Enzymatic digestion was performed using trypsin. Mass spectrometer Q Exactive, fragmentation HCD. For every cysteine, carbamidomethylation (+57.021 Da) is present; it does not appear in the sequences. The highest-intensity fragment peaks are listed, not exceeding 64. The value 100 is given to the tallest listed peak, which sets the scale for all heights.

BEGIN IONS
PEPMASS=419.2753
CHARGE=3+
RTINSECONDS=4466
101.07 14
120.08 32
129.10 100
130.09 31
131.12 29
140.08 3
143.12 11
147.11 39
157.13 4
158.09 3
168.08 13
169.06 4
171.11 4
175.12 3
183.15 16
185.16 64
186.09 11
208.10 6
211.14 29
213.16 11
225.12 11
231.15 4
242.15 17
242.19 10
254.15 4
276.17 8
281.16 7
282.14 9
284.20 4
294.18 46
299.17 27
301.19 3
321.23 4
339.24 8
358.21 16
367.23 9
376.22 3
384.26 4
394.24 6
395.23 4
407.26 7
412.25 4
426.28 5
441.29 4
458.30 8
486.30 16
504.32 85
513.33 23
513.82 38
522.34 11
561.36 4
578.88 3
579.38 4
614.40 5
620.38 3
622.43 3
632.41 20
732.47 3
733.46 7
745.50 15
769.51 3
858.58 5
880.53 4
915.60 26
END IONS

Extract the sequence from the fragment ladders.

For the precursor at m/z 419.2753 in charge state 3+, the neutral mass is 1254.804 Da.

y ladder, starting at 19.018 for water plus a proton, read from the C-terminus:
y1 147.11: +128.09 = K
y2 294.18: +147.07 = F
y3 407.26: +113.08 = L/I
y4 504.32: +97.06 = P
y5 632.41: +128.09 = K
y6 745.50: +113.09 = L/I
y7 858.58: +113.08 = L/I
y8 915.60: +57.02 = G
From: last y ion; to: whole peptide (MH+); difference: 340.21 = a stretch that the mass alone does not identify

From these steps alone: <gap 340.21>GLLKPLFK. Read L as L or I.

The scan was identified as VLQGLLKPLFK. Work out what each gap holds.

- VLQ: calculated 340.211, observed 340.21
Whole peptide: calculated 1254.806 Da, measured 1254.804.

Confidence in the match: 99%
Peak annotations:
imm(Q) 101.07
imm(F) 120.08
y1-H2O 129.10
y1-NH3 130.09
internal GL-CO 143.12
y1 147.11
internal QG-CO 158.09
internal GL 171.11
internal PL-CO 183.15
a2 185.16
internal QG 186.09
internal PL 211.14
b2 213.16
internal LQ 242.15
internal LK 242.19
y2-H2O 276.17
internal GLL 284.20
y2 294.18
internal LQG 299.17
internal LKP 339.24
internal PLF 358.21
y3 407.26
y8^2 458.30
y4-H2O 486.30
y4 504.32
y9-NH3^2 513.82
y9^2 522.34
y10^2 578.88
y10^2 iso1 579.38
y5 632.41
y6 745.50
y7 858.58
y8 915.60